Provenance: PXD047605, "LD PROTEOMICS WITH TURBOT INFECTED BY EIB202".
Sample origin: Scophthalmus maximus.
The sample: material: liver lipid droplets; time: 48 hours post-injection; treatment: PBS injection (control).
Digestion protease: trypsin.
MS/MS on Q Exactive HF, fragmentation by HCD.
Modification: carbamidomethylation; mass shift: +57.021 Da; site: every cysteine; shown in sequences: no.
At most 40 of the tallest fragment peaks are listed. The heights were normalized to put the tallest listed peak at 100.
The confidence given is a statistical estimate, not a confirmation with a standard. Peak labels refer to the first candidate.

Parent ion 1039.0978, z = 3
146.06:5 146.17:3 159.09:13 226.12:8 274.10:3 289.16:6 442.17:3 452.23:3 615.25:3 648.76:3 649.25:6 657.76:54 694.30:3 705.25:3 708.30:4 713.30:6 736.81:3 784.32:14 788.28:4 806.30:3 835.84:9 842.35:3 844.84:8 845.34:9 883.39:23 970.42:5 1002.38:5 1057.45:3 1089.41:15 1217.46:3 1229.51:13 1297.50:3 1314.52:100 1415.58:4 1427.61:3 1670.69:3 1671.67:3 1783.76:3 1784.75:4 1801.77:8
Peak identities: 289.16 y3 +GGR, 452.23 y4 +Y, 713.30 y6 +CT, 842.35 y7 +E, 1002.38 y8 +C, 1089.41 y9 +S, 1217.46 y10 +Q, 1314.52 y11 +P, 657.76 y11^2, 1427.61 y12 +I, 784.32 b7, 883.39 b8 +V, 970.42 b9 +S, 1057.45 b10 +S, 1229.51 b12 +GD, 615.25 b12^2, 1415.58 b13 +W, 708.30 b13^2, 736.81 b14^2 +G, 844.84 b16^2 +DT, 1801.77 b17 +I, 1297.50 y11-17, 648.76 y11-18^2, 649.25 y11-17^2, 835.84 b16-18^2, 1783.76 b17-18, 226.12 internal PQ, 274.10 internal GDT, 159.09 W immonium, 845.34 b16^2 M+1, 1784.75 b17-18 M+1
Top candidate: AVHCCGVVSSGDWGDTIPQSCECTYGGR (confidence 0.99)
PTMs: only the fixed ones; Precursor error: +0.9 ppm; Intensity explained: 92%; Bond coverage: 16 of 27; Protein: Tetraspanin (LOC118287442, A0A2U9B330); Protein's organism: Scophthalmus maximus; Order not fixed by the main ion series: A1-V7, G11-D12, D15-T16, C23-T24, G26-R28